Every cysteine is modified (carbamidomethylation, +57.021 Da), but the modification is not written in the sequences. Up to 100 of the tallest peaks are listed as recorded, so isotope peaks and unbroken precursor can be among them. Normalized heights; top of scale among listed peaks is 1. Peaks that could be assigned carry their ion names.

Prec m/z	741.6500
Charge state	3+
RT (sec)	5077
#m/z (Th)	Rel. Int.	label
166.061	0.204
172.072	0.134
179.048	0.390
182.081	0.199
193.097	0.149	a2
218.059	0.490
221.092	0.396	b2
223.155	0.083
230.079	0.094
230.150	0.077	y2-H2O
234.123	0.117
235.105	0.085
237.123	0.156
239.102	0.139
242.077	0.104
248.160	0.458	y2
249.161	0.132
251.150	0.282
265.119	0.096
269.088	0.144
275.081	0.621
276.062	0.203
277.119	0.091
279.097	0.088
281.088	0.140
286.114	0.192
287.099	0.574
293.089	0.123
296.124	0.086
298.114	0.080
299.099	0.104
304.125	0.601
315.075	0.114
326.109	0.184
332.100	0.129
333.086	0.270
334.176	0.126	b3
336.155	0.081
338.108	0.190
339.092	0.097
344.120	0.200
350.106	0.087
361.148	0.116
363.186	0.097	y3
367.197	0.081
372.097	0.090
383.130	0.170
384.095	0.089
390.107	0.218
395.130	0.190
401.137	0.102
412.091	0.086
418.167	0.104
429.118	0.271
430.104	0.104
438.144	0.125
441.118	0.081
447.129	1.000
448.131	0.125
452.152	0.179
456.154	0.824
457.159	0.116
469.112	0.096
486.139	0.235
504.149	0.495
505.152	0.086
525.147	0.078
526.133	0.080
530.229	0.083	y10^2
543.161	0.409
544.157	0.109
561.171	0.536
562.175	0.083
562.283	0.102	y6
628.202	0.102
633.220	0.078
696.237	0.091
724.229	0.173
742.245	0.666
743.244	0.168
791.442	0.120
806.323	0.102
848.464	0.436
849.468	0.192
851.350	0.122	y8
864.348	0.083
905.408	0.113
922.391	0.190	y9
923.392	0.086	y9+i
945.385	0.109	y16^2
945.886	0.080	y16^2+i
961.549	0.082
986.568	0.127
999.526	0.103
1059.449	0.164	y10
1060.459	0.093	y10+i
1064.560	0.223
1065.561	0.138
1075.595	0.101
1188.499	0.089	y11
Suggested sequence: YGLYDFEFEHACEGAADTK (0.90)
Elemental formula: C99H135N23O34S; Precursor mass error: +0.9 ppm; Bond coverage: 9 of 18; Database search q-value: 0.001; Residues whose order the peaks leave open: Y1-G2, Y4-F8, C12-E13, G14-A16, T18-K19

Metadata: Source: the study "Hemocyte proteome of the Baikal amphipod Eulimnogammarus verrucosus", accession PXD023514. Sample details: organism: Eulimnogammarus verrucosus; material: hemocytes. Enzyme used for proteolysis: trypsin. Acquisition was done on Q Exactive.